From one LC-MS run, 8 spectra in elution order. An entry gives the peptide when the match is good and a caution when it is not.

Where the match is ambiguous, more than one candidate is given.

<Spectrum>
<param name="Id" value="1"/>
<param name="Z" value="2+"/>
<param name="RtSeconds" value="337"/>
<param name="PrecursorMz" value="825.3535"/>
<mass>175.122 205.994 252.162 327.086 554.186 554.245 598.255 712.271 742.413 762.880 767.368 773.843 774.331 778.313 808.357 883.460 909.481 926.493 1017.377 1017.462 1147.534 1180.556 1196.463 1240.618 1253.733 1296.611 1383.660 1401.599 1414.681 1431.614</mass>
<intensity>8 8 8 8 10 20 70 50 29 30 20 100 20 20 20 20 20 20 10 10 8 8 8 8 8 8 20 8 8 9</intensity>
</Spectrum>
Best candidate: unknown

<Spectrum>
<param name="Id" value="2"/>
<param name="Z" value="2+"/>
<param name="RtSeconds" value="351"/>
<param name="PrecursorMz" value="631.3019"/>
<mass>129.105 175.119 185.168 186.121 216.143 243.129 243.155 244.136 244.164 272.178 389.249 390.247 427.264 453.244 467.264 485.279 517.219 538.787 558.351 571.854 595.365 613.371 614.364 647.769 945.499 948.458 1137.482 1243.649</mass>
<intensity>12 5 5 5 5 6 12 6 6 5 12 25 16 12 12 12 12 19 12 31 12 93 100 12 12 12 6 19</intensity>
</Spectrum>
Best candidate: unassigned

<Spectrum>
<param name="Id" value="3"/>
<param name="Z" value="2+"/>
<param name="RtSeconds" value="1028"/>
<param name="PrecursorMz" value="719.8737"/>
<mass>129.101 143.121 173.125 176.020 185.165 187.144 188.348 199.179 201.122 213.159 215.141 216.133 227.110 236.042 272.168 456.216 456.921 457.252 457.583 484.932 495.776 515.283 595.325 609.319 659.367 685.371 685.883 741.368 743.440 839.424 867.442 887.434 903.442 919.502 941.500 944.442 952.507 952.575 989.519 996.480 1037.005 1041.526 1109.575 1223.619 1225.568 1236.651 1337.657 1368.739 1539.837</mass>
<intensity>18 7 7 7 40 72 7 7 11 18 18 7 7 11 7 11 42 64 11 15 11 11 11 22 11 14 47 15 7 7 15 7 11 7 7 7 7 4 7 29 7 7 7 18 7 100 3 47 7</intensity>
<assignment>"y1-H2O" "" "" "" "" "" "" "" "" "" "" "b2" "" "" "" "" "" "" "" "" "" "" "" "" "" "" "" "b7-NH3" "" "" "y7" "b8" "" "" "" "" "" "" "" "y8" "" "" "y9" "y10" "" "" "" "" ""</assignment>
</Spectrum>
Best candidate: SKNLESVEELYK
Chance of being right: 85%

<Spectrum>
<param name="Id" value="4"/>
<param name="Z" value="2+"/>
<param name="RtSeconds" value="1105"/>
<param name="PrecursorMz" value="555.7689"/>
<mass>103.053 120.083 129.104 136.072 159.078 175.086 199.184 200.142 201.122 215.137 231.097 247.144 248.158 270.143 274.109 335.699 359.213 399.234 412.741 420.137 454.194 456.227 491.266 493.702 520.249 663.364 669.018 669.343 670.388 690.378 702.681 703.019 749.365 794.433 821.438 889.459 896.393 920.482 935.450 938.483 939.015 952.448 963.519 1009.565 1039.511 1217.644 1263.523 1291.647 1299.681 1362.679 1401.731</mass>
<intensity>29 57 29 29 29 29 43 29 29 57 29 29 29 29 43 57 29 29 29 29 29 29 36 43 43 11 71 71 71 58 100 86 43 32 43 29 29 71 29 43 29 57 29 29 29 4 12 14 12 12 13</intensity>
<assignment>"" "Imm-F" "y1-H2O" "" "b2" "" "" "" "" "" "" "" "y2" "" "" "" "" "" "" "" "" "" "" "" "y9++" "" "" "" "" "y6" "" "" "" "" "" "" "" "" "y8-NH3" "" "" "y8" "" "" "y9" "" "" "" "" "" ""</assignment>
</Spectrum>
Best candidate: ASDFDVDLTK
Chance of being right: 45%

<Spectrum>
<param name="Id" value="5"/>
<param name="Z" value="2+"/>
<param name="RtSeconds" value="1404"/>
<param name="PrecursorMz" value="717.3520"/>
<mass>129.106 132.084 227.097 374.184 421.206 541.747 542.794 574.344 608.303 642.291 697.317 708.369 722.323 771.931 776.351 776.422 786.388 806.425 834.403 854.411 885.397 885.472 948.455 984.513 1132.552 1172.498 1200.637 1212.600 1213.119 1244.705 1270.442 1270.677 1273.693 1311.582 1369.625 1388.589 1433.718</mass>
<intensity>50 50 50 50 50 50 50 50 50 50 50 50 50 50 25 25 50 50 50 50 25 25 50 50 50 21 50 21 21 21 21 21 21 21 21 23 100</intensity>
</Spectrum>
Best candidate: unidentified

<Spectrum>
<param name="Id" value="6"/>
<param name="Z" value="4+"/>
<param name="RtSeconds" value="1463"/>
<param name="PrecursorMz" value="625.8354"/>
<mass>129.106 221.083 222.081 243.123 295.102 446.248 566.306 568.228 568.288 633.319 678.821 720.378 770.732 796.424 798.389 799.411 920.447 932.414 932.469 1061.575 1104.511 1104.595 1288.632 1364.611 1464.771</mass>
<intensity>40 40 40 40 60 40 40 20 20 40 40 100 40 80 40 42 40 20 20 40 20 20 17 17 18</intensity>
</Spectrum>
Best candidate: unidentified

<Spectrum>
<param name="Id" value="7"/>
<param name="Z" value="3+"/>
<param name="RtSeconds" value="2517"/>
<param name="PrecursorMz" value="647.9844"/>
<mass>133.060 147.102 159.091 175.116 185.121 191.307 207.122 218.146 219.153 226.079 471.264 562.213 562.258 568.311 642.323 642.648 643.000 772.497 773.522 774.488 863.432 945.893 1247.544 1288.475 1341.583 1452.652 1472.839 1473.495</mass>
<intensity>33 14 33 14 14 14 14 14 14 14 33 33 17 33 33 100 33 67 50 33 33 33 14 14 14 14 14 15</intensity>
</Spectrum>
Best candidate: no peptide assigned

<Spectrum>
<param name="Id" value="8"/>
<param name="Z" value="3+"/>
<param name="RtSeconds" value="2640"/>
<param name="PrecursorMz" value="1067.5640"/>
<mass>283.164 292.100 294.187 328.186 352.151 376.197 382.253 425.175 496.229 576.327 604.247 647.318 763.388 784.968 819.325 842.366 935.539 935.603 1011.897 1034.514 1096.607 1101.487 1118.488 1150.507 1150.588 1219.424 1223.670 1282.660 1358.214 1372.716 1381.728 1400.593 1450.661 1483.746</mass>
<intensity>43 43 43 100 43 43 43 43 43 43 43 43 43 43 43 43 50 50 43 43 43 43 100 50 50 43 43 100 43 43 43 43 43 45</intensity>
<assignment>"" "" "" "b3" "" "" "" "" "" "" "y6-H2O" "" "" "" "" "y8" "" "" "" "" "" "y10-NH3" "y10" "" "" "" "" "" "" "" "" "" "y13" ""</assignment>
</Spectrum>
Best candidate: DVIITPVLSKPVLFDIAFNYIGYDSASDK
Chance of being right: 35%

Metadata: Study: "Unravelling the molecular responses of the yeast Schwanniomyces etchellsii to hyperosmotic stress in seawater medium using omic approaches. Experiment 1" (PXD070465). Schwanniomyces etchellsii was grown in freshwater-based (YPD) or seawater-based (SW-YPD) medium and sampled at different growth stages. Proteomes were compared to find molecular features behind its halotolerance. The sample: organism: Schwanniomyces etchellsii; strain: CECT 11406; material: yeast cells. The peptides come from proteins digested with trypsin. Instrument | TripleTOF 6600+.